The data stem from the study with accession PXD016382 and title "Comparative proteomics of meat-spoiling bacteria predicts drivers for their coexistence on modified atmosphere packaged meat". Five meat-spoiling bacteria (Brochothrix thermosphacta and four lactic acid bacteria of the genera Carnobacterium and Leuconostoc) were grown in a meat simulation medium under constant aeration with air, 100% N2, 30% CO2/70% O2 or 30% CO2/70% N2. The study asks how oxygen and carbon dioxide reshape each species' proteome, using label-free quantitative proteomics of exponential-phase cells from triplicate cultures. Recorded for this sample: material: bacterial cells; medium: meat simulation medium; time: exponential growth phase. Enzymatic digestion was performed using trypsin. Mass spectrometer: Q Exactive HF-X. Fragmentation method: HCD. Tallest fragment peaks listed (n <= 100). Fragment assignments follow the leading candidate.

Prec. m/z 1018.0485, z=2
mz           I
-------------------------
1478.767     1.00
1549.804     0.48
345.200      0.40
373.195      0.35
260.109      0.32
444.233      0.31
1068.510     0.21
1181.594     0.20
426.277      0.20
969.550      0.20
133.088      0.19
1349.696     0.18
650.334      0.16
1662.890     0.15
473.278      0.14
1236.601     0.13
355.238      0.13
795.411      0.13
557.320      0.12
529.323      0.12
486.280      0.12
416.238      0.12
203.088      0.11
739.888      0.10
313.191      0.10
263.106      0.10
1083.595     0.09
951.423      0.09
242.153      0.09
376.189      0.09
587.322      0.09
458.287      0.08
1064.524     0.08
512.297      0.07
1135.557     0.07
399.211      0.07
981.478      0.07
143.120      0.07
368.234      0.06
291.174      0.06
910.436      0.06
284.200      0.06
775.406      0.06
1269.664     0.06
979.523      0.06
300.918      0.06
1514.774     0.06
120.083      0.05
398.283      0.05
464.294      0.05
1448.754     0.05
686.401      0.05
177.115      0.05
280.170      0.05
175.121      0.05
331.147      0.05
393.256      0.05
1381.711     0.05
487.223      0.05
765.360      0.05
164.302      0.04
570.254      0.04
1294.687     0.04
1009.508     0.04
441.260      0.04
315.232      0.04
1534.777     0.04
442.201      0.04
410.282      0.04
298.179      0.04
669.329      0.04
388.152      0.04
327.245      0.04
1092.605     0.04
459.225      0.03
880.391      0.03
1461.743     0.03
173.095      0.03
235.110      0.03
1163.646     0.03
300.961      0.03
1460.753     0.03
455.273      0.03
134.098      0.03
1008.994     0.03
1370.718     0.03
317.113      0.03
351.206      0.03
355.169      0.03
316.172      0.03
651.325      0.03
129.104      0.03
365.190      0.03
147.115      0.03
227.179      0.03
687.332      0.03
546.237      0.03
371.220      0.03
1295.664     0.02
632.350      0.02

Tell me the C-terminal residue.
Arginine, i.e. R.

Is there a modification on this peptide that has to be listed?
No, none to report.

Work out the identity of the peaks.
175.121 is y1+ +R, 632.350 is y5+, 795.411 is y6+ +Y, 910.436 is y7+ +D, 981.478 is y8+ +A, 1068.510 is y9+ +S, 1181.594 is y10+ +L, 1294.687 is y11+ +I, 1381.711 is y12+ +S, 1478.767 is y13+ +P, 739.888 is y13++, 1549.804 is y14+ +A, 775.406 is y14++, 1662.890 is y15+ +I, 203.088 is b2+ +MA, 260.109 is b3+ +G, 373.195 is b4+ +I, 486.280 is b5+ +I, 557.320 is b6+ +A, 1460.753 is y13-H2O+, 1461.743 is y13-NH3+, 345.200 is a4+, 458.287 is a5+, 529.323 is a6+, 227.179 is internal II, 242.153 is internal AGI, 280.170 is internal PSI-H2O, 284.200 is internal GII, 298.179 is internal PSI, 355.238 is internal AGII

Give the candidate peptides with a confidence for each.
  MAGIIAPSILSADYTNLER	0.99

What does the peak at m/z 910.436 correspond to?
Identity of m/z 910.436: y7+ - the last 7 residues (DYTNLER), charge 1+.

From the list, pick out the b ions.
b2, b3, b4, b5 and b6.

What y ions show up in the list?
y1, y5, y6, y7, y8, y9, y10, y11, y12, y13, y14 and y15.